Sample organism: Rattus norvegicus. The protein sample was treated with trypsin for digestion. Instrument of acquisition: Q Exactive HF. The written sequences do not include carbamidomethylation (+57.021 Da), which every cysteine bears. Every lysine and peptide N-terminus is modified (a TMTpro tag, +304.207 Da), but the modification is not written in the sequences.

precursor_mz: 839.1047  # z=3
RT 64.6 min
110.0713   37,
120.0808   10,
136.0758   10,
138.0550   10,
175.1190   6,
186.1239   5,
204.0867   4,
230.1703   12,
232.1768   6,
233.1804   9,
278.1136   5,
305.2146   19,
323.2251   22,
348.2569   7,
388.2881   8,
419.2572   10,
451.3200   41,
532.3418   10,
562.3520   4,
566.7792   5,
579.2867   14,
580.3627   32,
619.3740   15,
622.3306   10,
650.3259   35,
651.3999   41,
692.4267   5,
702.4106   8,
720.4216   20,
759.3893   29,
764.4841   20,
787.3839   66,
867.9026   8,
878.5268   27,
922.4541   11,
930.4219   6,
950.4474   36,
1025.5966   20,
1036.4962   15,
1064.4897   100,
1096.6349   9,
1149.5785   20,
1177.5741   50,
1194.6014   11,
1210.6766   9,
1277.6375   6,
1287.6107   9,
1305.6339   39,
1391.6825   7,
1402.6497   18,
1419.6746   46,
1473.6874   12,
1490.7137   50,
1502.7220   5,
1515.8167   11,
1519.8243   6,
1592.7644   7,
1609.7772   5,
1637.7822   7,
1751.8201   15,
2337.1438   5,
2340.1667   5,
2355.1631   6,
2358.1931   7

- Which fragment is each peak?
  y1 +K at 451.3200 | y2 +E at 580.3627 | y3 +A at 651.3999 | y4 +L at 764.4841 | y5 +N at 878.5268 | y6 +F at 1025.5966 | y7 +A at 1096.6349 | y8 +N at 1210.6766 | b2 +CN at 579.2867 | b3 +A at 650.3259 | b4 +H at 787.3839 | b5 +Y at 950.4474 | b6 +N at 1064.4897 | b7 +L at 1177.5741 | b8 +Q at 1305.6339 | b9 +N at 1419.6746 | b10 +A at 1490.7137 | b11 +F at 1637.7822 | b12 +N at 1751.8201 | y2-H2O at 562.3520 | b9-NH3 at 1402.6497 | b10-NH3 at 1473.6874 | b12-NH3 2+ at 867.9026 | a3 at 622.3306 | a4 at 759.3893 | a5 at 922.4541 | a6 at 1036.4962 | a7 at 1149.5785 | a8 at 1277.6375 | a9 at 1391.6825 | a11 at 1609.7772 | int(YN) at 278.1136 | immonium H at 110.0713 | immonium F at 120.0808 | immonium Y at 136.0758 | intact tag at 305.2146

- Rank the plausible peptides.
  - CNAHYNLQNAFNLAEK	99%

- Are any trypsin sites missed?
  Zero missed sites.

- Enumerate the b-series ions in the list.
  b2, b3, b4, b5, b6, b7, b8, b9, b10, b11 and b12.

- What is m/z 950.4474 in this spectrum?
  For m/z 950.4474, the assignment is b5: the first 5 residues (CNAHY), charge 1+.